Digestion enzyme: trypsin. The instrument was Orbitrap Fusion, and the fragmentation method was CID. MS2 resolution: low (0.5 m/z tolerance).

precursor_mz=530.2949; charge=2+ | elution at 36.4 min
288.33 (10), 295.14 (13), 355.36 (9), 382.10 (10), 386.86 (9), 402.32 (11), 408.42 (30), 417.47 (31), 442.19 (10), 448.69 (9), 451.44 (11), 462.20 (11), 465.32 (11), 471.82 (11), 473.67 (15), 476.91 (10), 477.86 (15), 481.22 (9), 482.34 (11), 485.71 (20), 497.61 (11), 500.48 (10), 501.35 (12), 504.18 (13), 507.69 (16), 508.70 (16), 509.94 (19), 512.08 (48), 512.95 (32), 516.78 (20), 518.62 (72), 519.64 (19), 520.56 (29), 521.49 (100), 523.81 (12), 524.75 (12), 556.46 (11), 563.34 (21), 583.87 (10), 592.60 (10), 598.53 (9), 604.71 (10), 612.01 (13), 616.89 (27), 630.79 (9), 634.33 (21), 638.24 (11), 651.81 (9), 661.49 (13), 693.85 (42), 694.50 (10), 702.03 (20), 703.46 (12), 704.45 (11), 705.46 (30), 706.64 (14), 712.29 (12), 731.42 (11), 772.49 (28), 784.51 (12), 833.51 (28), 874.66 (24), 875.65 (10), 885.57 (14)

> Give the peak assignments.
462.20	y3 +NYR(+10.01)
563.34	y4 +T
634.33	y5 +A
705.46	y6 +A
833.51	y7 +Q
417.47	y7^2+
355.36	b3 +LLQ
598.53	b6 +AAT
694.50	b7-18
408.42	b4-18 or y7-18^2+
521.49	parent-18^2+
706.64	y6 iso1

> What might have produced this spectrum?
1. LLQAATNYR(+10.01) | firm, 99%

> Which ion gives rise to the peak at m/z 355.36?
The identity of the m/z 355.36 peak is b3: the first 3 residues (LLQ), charge 1+.